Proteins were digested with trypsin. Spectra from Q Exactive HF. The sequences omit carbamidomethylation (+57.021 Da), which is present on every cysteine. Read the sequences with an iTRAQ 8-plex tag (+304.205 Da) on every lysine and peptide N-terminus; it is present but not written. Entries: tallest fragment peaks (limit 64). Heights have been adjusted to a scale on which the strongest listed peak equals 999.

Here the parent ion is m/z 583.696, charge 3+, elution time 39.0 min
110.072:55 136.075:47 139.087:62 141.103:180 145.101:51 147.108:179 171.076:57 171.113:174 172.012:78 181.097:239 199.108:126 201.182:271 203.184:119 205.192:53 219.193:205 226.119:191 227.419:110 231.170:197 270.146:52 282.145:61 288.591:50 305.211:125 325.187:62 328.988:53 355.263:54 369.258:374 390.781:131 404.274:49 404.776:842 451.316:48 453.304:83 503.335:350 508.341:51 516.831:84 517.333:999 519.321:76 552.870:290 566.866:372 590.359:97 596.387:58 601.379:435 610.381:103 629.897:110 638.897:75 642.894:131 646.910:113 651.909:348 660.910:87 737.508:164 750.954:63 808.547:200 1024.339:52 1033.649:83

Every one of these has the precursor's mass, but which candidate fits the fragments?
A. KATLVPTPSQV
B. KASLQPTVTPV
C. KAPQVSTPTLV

Answer: C
Matched b and y ion counts: 4 for A, 4 for B and 11 for C.

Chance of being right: 99%
Marked peaks: 171.11 internal TP-CO, 181.10 internal TP-H2O, 199.11 internal TP, 226.12 internal PQ, 231.17 y2, 305.21 whole tag, 325.19 internal PQV, 369.26 b1²⁺, 404.78 b2²⁺, 453.30 b3²⁺, 517.33 b4²⁺, 566.87 b5²⁺, 601.38 b6-H2O²⁺, 610.38 b6²⁺, 660.91 b7²⁺, 737.51 b1, 750.95 b9-H2O²⁺, 808.55 b2, 1033.65 b4